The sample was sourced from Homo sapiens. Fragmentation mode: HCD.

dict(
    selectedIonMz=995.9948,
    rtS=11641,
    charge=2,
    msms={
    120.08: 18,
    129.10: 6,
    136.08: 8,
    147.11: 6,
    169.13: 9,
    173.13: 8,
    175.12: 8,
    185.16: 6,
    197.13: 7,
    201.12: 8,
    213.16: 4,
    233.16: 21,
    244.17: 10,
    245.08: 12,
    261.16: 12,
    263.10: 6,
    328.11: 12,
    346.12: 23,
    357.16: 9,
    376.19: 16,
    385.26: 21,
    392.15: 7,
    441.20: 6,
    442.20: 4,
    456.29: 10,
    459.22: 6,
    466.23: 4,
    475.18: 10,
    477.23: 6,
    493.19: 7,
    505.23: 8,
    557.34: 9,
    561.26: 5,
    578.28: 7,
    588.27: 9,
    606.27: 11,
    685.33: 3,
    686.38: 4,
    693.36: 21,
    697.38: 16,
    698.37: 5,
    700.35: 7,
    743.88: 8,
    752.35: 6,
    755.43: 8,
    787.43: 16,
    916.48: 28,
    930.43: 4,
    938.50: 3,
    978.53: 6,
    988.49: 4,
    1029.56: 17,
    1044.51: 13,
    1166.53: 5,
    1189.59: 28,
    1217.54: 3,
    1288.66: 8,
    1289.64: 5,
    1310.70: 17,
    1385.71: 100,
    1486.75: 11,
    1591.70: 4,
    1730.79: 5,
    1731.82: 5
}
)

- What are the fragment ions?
  1385.71 -> y12, 916.48 -> y8, 1189.59 -> y10, 346.12 -> int(DET), 693.36 -> y12^2+, 385.26 -> y3, 233.16 -> a2, 120.08 -> imm F, 1029.56 -> y9, 787.43 -> y7, 376.19 -> b3, 261.16 -> b2, 245.08 -> int(DE), 328.11 -> int(DET-H2O), 1486.75 -> y13, 606.27 -> b5, 456.29 -> y4, 557.34 -> y5, 357.16 -> int(PVC(cam)), 169.13 -> int(PV-CO), 588.27 -> b5-H2O, 743.88 -> y13^2+, 175.12 -> y1, 1288.66 -> y11, 505.23 -> b4, 578.28 -> a5, 392.15 -> int(FDE), 493.19 -> int(FDET), 197.13 -> int(PV), 263.10 -> int(FD), 477.23 -> a4, 686.38 -> y6

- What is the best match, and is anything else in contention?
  {"LFDETPVC(cam)IETETAPLR": 0.99}

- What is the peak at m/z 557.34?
  m/z 557.34 is y5: the last 5 residues (TAPLR), charge 1+.

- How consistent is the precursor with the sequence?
  The theoretical m/z is 995.9931, which gives an error of +1.7 ppm.